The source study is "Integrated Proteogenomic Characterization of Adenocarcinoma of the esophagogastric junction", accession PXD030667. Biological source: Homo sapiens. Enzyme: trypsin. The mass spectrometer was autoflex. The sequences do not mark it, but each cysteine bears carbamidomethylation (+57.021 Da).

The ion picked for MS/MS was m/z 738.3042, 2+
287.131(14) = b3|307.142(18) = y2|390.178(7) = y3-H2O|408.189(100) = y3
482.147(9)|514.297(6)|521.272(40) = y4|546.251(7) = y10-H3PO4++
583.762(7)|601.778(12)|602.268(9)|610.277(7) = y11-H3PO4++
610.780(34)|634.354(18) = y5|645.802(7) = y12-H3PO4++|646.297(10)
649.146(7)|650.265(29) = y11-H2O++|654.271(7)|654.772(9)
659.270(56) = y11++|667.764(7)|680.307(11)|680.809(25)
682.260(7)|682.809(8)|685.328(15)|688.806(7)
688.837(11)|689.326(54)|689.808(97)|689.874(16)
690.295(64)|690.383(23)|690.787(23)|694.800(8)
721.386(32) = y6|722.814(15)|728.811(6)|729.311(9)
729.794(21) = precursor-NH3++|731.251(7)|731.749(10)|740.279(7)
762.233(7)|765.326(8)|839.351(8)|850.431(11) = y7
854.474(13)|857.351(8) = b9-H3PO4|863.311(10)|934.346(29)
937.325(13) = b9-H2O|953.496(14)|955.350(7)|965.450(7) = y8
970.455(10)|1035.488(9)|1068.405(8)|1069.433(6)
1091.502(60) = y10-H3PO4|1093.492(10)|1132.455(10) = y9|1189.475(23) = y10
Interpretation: SAQGS(ph)DESLITCK 99%
Calculated monoisotopic mass: 1474.6011 Da
Share of listed intensity explained: 42%
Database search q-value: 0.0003